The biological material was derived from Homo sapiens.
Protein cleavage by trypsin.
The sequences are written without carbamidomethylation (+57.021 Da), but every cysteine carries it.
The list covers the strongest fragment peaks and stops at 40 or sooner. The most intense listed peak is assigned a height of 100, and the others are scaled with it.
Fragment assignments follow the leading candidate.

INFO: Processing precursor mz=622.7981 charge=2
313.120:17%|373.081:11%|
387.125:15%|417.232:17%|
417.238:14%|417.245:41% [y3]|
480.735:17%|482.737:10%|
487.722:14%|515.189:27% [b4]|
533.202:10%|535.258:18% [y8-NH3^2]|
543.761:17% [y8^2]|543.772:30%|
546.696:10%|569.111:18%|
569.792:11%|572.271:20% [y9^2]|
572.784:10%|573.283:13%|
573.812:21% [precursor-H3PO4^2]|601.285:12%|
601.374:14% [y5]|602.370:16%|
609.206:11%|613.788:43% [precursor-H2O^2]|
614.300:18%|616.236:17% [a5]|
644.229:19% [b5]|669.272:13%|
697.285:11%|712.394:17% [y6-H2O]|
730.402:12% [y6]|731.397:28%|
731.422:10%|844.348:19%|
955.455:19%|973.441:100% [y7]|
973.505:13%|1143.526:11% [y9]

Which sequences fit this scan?
TGIY[Phospho]EALELR - near certain

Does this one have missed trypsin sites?
No missed sites.